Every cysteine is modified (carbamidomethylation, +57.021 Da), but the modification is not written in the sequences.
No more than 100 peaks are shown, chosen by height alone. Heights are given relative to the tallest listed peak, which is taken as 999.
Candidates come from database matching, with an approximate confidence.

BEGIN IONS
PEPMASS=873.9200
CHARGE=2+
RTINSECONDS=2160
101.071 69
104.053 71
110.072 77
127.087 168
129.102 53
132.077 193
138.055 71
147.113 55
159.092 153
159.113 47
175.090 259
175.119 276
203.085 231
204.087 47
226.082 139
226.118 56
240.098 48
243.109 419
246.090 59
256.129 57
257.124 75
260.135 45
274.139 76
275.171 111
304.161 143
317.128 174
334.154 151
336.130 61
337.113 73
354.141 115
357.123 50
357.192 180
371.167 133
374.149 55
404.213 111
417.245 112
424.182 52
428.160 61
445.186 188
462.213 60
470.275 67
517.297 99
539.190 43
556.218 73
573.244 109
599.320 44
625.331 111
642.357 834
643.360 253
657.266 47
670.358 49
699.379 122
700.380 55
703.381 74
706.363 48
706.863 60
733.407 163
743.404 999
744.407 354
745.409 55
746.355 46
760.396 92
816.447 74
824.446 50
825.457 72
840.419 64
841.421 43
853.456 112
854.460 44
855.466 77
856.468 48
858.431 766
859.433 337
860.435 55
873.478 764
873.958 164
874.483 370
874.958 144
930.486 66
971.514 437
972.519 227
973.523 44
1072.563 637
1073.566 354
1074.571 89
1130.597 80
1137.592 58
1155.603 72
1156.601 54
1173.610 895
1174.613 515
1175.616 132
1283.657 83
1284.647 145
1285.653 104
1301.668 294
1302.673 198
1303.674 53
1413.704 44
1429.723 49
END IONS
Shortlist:
  AMNQQTTLDTPQLER as its M+1 isotope: 0.90
Mods: none; Elemental formula: C71H120N22O27S; Intensity explained: 68%; Organism: Homo sapiens; Observed mass: 1745.825 Da (M+1 peak); Order not shown by the fragments: A1-M2, P11-Q12
Fragment ions: Imm-Q (101.071), Imm-M (104.053), a2 (175.090), y1 (175.119), b2 (203.085), b2 M+1 (204.087), internal PQ (226.118), internal NQ (243.109), internal MN (246.090), internal QQ (257.124), y2 (304.161), b3 (317.128), internal NQQ (371.167), internal MNQ (374.149), y3 (417.245), b4-NH3 (428.160), b4 (445.186), b5-NH3 (556.218), b5 (573.244), y5-NH3 (625.331), y5 (642.357), y5 M+1 (643.360), b6-NH3 (657.266), y12-H2O^2 (706.363), y12-H2O^2 M+1 (706.863), y6 (743.404), y6 M+1 (744.407), y6 M+2 (745.409), y7-H2O (840.419), y7-H2O M+1 (841.421), y7 (858.431), y7 M+1 (859.433), y7 M+2 (860.435), y8 (971.514), y8 M+1 (972.519), y8 M+2 (973.523), y9 (1072.563), y9 M+1 (1073.566), y9 M+2 (1074.571), y10-H2O (1155.603), y10-H2O M+1 (1156.601), y10 (1173.610), y10 M+1 (1174.613), y10 M+2 (1175.616), y11-H2O (1283.657), y11-NH3 (1284.647), y11-NH3 M+1 (1285.653), y11 (1301.668), y11 M+1 (1302.673), y11 M+2 (1303.674), y12 (1429.723)

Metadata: Taxon: Homo sapiens. The sample: strain: HEK293; material: cells; extract: total proteome; method: SILAC labelling; fraction: 03. The proteins had been digested by trypsin. How were the ions fragmented? By HCD.